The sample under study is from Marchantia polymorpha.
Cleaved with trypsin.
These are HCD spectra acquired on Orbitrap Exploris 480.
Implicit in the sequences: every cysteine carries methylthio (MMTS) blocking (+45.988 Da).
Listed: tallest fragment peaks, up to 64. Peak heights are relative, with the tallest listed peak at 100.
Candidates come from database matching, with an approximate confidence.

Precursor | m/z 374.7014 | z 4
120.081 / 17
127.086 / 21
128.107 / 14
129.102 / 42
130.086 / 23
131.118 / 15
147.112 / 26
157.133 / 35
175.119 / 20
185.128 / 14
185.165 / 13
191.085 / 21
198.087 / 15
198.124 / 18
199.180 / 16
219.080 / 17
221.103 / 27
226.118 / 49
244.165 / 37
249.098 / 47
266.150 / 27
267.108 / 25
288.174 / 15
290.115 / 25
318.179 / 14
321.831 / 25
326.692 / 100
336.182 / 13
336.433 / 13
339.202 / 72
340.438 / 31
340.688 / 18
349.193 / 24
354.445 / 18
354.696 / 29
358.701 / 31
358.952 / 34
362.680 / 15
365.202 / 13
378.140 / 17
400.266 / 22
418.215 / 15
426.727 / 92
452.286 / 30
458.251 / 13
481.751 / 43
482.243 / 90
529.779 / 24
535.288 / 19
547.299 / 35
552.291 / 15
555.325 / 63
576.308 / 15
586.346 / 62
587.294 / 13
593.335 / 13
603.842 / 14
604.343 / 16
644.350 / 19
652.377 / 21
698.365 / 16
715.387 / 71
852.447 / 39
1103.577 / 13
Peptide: M(ox)AALLQHEWRPK (confidence 99%)
Modified residues: oxidation on M1 | Elemental formula: C67H106N20O17S | Error: -0.0 ppm | Cleavages seen: 9 of 11 | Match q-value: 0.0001 | Precursor neutral mass: 1494.776 Da
What each peak is:
- y1-H2O, 129.102
- y1-NH3, 130.086
- y1, 147.112
- a2, 191.085
- b2, 219.080
- b3-CH4SO, 226.118
- y2, 244.165
- b3, 290.115
- b4-CH4SO, 339.202
- y5-H2O++, 349.193
- p-CH4SO++++, 358.701
- p-CH4SO++++ isotope, 358.952
- y8+++, 365.202
- y3, 400.266
- b10+++, 418.215
- y6++, 426.727
- b5-CH4SO, 452.286
- y7-H2O++, 481.751
- y7-NH3++, 482.243
- y8++, 547.299
- y4, 586.346
- y9++, 603.842
- y9++ isotope, 604.343
- b6, 644.350
- y5-NH3, 698.365
- y5, 715.387
- y6, 852.447